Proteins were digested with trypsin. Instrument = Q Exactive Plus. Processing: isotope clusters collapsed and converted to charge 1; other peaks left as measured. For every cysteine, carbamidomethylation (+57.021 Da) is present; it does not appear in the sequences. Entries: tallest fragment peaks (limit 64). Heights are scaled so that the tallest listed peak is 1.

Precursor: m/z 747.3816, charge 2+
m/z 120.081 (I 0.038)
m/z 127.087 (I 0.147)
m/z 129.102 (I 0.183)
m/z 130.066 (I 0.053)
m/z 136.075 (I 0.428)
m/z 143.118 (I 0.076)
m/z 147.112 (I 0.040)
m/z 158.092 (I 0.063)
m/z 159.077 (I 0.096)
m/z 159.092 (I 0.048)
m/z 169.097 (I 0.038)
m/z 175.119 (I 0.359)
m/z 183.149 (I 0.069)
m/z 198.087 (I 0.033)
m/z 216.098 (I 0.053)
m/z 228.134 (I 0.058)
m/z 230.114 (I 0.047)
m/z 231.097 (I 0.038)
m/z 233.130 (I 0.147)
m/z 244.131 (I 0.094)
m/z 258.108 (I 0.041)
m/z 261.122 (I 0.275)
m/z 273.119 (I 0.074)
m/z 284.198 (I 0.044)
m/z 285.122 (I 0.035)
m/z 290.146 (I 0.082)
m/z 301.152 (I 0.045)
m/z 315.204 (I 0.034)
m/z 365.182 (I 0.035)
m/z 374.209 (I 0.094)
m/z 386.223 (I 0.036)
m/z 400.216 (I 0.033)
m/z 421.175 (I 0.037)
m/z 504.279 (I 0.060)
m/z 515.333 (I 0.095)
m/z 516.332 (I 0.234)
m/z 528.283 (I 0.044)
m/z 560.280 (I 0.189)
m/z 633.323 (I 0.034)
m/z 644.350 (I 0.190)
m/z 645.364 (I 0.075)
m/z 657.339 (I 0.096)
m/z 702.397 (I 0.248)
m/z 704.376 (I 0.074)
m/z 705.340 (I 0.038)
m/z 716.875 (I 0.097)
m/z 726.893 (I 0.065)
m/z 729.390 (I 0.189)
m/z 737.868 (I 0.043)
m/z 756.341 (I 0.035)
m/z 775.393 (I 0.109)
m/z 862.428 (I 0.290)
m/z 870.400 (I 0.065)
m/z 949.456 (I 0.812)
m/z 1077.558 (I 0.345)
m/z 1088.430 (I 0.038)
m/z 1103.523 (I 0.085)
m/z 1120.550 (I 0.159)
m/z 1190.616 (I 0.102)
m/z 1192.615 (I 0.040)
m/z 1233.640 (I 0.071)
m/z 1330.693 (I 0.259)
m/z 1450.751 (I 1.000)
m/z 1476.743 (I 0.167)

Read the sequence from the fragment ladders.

For the precursor at m/z 747.3816 in charge state 2+, the neutral mass is 1492.749 Da.

The y ions, taken from the C-terminus, build up from water plus a proton (19.018):
y1 175.119: +156.101 = R
y? 504.279: +329.160 = a gap (residues unknown)
y? 633.323: +129.044 = E
y? 775.393: +142.070 = possibly A + A
y? 862.428: +87.035 = S
y? 949.456: +87.028 = S
y? 1120.550: +171.094 = K(+43.01)
y? 1233.640: +113.090 = L/I
y? 1330.693: +97.053 = P
MH+ - last y ion: 163.06 = Y

With a proton (1.007) as the starting point, the b ladder from the N-terminus reads:
b2 261.122: +260.115 = a gap (could be L/I + M(+15.99), or P + Y, in either order)
b3 374.209: +113.087 = L/I
b? 1190.616: +816.407 = a gap (residues unknown)
Whole peptide (MH+, less water) minus the last b ion: 285.13 = a gap (could be E + R, or V + W, in either order)

From b 1190.616, y 504.279 and the neutral mass: 200.13 = a gap (could be L/I + S, or T + V, in either order)
From b 1190.616, y 175.119 and the neutral mass: 129.03 = E

Together the steps give YPLK(carb)SS<142.070>E<200.13>ER, with each open stretch written as its mass. I and L are not distinguished.

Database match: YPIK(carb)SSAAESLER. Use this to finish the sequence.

142.070: AA, 142.074 by calculation
200.13: SL, 200.116 by calculation
The peptide's calculated mass is 1492.752 Da.

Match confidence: 0.90
Annotation: 175.12 -> y1 | 504.28 -> y4 | 633.32 -> y5 | 775.39 -> y7 | 862.43 -> y8 | 949.46 -> y9 | 1120.55 -> y10 | 1233.64 -> y11 | 1330.69 -> y12 | 261.12 -> b2 | 374.21 -> b3 | 1190.62 -> b11 | 158.09 -> y1-NH3 | 400.22 -> y3-NH3 | 1103.52 -> y10-NH3 | 657.34 -> y12-NH3^2+ | 528.28 -> b4-NH3 | 233.13 -> a2 | 159.08 -> int(SA) | 230.11 -> int(SAA) | 136.08 -> immonium Y